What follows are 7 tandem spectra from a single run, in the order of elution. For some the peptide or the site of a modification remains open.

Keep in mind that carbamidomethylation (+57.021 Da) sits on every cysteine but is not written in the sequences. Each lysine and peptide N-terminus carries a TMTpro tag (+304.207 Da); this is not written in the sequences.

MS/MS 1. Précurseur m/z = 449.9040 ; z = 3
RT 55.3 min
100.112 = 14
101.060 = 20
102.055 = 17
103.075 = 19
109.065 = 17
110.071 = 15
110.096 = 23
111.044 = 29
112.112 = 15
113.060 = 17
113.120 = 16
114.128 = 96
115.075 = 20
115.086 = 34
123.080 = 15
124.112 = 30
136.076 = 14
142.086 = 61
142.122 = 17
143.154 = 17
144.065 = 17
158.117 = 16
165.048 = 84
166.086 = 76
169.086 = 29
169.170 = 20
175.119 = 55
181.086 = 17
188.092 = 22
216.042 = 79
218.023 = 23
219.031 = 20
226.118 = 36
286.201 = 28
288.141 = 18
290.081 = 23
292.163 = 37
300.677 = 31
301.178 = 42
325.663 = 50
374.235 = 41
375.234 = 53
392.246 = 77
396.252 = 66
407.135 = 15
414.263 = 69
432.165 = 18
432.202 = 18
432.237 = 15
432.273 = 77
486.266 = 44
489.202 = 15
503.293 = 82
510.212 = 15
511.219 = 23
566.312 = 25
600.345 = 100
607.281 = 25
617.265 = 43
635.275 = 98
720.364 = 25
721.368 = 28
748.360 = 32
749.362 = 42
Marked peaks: imm(Y) = 136.076 | y1+ = 175.119 | imm(Y(ph)) = 216.042 | y5-NH3++ = 292.163 | y5++ = 300.677 | y3+ = 375.234 | b1+ = 392.246 | y4-NH3+ = 486.266 | y4+ = 503.293 | y5+ = 600.345 | a2+ = 607.281 | b2-H2O+ = 617.265 | b2+ = 635.275 | a3+ = 720.364 | b3+ = 748.360
Plausible peptides:
* SY[Phospho]LPQTVR (0.99)
Share of listed intensity explained: 35%; Neutral mass: 1346.690 Da

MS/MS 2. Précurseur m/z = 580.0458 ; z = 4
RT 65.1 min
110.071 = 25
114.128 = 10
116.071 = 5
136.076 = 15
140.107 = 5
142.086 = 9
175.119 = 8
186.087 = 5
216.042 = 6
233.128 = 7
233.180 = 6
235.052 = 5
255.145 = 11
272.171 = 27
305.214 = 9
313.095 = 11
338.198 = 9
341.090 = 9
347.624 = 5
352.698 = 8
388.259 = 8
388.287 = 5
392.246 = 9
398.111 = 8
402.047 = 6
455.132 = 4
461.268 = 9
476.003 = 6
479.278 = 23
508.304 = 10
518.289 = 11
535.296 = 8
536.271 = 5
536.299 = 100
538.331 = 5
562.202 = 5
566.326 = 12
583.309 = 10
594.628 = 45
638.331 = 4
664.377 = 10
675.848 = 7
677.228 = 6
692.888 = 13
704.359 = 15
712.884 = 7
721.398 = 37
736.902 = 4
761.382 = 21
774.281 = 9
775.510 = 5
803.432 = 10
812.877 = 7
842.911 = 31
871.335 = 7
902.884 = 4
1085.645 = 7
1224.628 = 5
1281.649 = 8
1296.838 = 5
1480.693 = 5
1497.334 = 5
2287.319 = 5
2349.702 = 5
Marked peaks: imm(Y) = 136.076 | y1+ = 175.119 | GQ internal = 186.087 | imm(Y(ph)) = 216.042 | y2-NH3+ = 255.145 | y2+ = 272.171 | cleaved tag = 305.214 | y4++ = 388.259 | b1+ = 392.246 | b2-H2O+ = 461.268 | b2+ = 479.278 | a3+ = 508.304 | b3-H2O+ = 518.289 | b3+ = 536.299 | y6++ = 583.309 | y13+++ = 594.628 | y8++ = 675.848 | y9++ = 704.359 | y11++ = 761.382 | y4+ = 775.510 | y12++ = 842.911
Plausible peptides:
* SSGPYGGGGQY[Phospho]FAKPR (0.85)
* SSGPY[Phospho]GGGGQYFAKPR (0.10)
The fragments leave the site open.
Share of listed intensity explained: 53%; Neutral mass: 2316.154 Da

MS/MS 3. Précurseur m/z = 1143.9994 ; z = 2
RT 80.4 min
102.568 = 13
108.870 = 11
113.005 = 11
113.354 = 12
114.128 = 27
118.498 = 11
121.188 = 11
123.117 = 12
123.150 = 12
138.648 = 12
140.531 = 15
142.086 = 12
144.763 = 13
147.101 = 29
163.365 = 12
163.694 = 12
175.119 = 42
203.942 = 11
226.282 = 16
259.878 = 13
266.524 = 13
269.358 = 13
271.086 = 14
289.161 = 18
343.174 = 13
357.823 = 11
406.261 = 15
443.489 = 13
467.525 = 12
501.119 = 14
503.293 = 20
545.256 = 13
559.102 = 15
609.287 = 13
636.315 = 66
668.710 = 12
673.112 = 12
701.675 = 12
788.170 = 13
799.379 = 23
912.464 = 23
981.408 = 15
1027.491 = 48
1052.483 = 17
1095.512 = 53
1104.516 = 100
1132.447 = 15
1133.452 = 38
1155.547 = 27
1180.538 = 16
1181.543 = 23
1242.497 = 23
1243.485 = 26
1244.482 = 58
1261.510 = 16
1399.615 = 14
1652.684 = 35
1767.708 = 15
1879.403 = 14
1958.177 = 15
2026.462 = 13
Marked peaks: y1+ = 175.119 | y2+ = 289.161 | b1+ = 406.261 | PCY[Phospho] internal = 501.119 | y4+ = 503.293 | b3+ = 636.315 | b4+ = 799.379 | b5+ = 912.464 | b6+ = 1027.491 | y8+ = 1132.447 | b7+ = 1155.547 | y9-H2O+ = 1242.497 | y9-NH3+ = 1243.485
Plausible peptides:
* TDDYLDQPCY[Phospho]ETINR (0.99)
Share of listed intensity explained: 29%; Neutral mass: 2285.984 Da

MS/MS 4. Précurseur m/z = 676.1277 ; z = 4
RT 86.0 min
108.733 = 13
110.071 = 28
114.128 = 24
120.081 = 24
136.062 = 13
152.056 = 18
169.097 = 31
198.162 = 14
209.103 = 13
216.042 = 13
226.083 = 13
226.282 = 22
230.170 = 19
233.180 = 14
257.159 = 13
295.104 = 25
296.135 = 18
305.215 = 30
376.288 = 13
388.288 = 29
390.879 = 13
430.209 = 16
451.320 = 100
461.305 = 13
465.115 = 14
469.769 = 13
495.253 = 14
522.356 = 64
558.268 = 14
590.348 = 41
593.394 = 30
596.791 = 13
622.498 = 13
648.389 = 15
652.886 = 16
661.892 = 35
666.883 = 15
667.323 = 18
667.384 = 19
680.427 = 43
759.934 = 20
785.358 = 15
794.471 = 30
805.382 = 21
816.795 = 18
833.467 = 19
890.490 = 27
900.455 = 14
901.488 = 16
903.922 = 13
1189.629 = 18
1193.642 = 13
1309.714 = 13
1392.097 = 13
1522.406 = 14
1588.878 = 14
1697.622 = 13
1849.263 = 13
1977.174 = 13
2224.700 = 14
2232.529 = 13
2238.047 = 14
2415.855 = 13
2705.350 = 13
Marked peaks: imm(F) = 120.081 | imm(Y(ph)) = 216.042 | cleaved tag = 305.215 | a1+ = 376.288 | PAFN internal = 430.209 | y1+ = 451.320 | y2+ = 522.356 | PAFNQ internal = 558.268 | y3+ = 593.394 | b6-H2O++ = 666.883 | b6-H2O++ 13C = 667.384 | y4+ = 680.427 | b8++ = 759.934 | y5+ = 794.471 | b4+ = 805.382 | b9++ = 833.467 | b10++ = 890.490 | b5-H2O+ = 900.455
Plausible peptides:
* VY[Phospho]GTIKPAFNQNSAAK (0.99)
Share of listed intensity explained: 40%; Neutral mass: 2700.482 Da

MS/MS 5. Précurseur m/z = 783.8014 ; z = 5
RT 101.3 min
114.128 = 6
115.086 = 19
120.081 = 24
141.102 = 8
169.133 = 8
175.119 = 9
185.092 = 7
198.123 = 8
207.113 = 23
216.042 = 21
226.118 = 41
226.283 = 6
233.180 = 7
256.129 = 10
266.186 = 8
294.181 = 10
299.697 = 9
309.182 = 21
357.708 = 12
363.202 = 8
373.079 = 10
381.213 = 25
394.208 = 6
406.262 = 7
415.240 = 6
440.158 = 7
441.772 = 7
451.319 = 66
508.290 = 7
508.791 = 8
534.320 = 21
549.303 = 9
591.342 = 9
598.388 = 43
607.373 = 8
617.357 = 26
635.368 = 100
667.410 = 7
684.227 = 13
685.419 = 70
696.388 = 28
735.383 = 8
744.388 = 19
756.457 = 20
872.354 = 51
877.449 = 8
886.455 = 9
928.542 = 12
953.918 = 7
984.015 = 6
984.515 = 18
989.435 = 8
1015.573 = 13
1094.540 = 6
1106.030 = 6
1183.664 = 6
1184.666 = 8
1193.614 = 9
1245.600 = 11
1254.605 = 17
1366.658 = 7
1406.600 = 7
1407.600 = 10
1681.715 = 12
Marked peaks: imm(F) = 120.081 | SP internal = 185.092 | PQ-CO internal = 198.123 | imm(Y(ph)) = 216.042 | PQ internal = 226.118 | SPA internal = 256.129 | PPV internal = 294.181 | y2++ = 299.697 | Y[Phospho]E internal = 373.079 | PPVS internal = 381.213 | PAPQ internal = 394.208 | b1+ = 406.262 | PVY[Phospho] internal = 440.158 | y1+ = 451.319 | b2+ = 534.320 | PPVSPA internal = 549.303 | y2+ = 598.388 | a3+ = 607.373 | b3-H2O+ = 617.357 | b3+ = 635.368 | y3-H2O+ = 667.410 | PVY[Phospho]ED internal = 684.227 | y3+ = 685.419 | y4+ = 756.457 | b6+ = 928.542 | b7+ = 1015.573 | b9+ = 1183.664 | b9+ 13C = 1184.666 | y19-NH3++ = 1245.600 | y21++ = 1366.658
Plausible peptides:
* TQTPPVSPAPQPTEERLPSSPVY[Phospho]EDAASFK (0.75)
* TQTPPVSPAPQPTEERLPSS[Phospho]PVYEDAASFK (0.10)
The fragments leave the site open.
Neutral mass: 3913.971 Da

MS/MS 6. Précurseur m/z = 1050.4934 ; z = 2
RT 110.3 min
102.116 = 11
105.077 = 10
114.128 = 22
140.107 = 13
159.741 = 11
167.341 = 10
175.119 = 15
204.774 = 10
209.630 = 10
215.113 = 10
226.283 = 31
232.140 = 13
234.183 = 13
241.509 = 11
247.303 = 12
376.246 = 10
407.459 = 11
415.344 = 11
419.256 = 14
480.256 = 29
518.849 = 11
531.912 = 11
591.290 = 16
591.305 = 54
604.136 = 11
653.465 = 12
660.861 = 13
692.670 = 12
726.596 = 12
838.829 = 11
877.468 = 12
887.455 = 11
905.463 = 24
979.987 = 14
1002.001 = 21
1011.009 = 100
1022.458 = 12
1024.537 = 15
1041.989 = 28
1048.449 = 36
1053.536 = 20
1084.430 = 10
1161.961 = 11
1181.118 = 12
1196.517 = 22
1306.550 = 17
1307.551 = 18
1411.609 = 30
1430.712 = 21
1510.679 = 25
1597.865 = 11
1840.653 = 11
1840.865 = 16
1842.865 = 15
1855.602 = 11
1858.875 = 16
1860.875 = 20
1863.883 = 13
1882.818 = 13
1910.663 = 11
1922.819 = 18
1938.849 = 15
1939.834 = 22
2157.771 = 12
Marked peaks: y1+ = 175.119 | y2-NH3+ = 215.113 | y2+ = 232.140 | b1+ = 419.256 | y4+ = 480.256 | y5-H2O+ = 591.290 | b3+ = 591.305 | a6+ = 877.468 | b6-H2O+ = 887.455 | b6+ = 905.463 | y8+ = 1048.449 | y10-NH3+ = 1306.550 | y10-NH3+ 13C = 1307.551
Plausible peptides:
* NGDVSQFPY[Phospho]VEFTGR (0.99)
Share of listed intensity explained: 24%; Neutral mass: 2098.972 Da

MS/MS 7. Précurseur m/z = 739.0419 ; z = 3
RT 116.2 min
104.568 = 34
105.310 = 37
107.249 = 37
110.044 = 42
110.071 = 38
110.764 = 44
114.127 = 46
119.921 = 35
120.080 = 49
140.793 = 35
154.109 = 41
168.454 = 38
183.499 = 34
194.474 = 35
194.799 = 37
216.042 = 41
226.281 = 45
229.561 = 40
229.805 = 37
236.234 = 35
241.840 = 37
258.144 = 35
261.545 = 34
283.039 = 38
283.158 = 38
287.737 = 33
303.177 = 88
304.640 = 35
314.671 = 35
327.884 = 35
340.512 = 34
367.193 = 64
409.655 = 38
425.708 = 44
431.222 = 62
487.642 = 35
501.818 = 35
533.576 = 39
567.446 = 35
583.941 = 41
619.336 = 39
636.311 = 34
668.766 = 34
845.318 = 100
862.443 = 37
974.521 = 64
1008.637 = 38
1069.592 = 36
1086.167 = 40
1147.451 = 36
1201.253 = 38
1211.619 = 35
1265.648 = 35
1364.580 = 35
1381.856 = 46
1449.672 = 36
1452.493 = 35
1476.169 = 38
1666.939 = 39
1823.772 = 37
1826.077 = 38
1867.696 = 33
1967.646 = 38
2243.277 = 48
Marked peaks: imm(Y(ph)) = 216.042 | y2+ = 303.177 | b3+ = 619.336 | y6+ = 845.318 | b6+ = 974.521
Plausible peptides:
* GQENQLVALIPY[Phospho]SDQR (0.90)
Share of listed intensity explained: 13%; Neutral mass: 2214.104 Da

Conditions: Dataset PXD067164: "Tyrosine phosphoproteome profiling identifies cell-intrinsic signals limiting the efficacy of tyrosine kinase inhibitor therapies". Sample organism: Homo sapiens. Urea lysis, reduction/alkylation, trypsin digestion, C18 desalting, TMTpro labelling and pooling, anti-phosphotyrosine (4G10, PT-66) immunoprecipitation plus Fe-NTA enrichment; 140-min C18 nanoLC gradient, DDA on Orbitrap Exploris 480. The sample: material: cultured cancer cells; medium: RPMI-1640 with 10% FBS; extract: phosphotyrosine peptide immunoprecipitation then Fe-NTA enrichment. Proteolysis was carried out with trypsin. For these measurements the instrument was Orbitrap Exploris 480 and fragmentation was done by HCD.